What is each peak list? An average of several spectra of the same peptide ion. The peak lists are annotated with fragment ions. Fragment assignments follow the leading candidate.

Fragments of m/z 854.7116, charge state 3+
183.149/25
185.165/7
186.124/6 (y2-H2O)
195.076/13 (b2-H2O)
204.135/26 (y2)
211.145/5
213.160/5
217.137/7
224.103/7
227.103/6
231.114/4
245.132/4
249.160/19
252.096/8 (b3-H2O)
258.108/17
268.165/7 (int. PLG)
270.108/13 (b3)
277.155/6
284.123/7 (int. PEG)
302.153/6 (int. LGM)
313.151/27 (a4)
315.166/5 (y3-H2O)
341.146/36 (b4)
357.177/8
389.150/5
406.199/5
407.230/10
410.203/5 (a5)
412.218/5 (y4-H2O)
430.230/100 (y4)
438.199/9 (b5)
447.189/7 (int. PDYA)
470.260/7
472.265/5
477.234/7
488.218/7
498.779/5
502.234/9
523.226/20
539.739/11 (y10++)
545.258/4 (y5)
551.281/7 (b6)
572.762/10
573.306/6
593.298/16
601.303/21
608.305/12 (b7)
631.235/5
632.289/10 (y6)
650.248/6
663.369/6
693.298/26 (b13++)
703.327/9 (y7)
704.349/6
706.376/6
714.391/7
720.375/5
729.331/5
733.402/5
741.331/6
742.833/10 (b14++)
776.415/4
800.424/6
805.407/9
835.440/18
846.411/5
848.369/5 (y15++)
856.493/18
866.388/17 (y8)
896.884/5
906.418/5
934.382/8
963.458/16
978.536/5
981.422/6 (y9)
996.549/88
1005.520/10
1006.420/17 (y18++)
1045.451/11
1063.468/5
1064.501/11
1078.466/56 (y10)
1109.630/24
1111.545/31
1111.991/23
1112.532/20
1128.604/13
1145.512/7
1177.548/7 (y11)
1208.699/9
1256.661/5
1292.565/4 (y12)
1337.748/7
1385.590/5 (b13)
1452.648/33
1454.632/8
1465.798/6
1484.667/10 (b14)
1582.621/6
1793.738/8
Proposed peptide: Q(-17.03)TGAPLGMQHEHDVPDYASDPEGK (99%)
Intensity explained: 40%
Bond coverage: 16 of 23
Protein: Deferrochelatase (efeB, P31545)
Species: Escherichia coli
Residues the ladder does not order: Q1-G3, M8-Q9, H10-H12, P21-E22, G23-K24

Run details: The sample comes from Escherichia coli. Ion dissociation was performed by HCD.